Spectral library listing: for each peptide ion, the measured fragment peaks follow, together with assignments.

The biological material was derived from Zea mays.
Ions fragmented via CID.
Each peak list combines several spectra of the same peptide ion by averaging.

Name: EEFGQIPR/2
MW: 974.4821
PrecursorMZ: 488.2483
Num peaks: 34
231.094 8 a2
241.076 4 b2-H2O
255.141 8 y2-NH3
259.087 5 b2
272.167 16 y2
333.149 10 FGQ internal
342.141 3
360.149 3
368.225 2 y3-NH3
385.249 22 y3
388.144 7 b3-H2O
444.180 3
445.166 5 b4-H2O
450.206 4
462.191 4 EFGQ internal
496.280 5 y4-NH3
513.306 21 y4
535.289 1
549.276 5
553.302 17 y5-NH3
555.209 2
570.327 96 y5
629.389 5
647.309 6
662.358 2
700.370 5 y6-NH3
712.424 3
717.394 100 y6
749.388 9
760.390 12
776.423 4
828.425 4 y7-H2O
846.436 10 y7
864.412 8
Estimated probability: 99%

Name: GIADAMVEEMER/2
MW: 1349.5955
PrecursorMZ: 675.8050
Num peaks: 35
242.145 10 b3
258.104 9 ADA internal
315.124 7
357.170 14 b4
389.144 6 ADAM internal
400.212 12 a5
428.207 13 b5
435.195 10 y3
446.161 7
483.250 8
488.212 6
531.250 7 a6
545.229 7
559.245 13 b6
564.236 23 y4
584.367 24
630.320 4 a7
658.313 9 b7
666.789 10 prec-H2O++
668.299 15
693.278 88 y5
769.394 7
786.401 23
792.345 100 y6
811.493 10
899.478 5
908.442 15
923.384 77 y7
926.521 15
994.420 45 y8
996.532 39
1055.556 10
1109.445 45 y9
1126.595 17
1180.481 44 y10
Estimated probability: 99%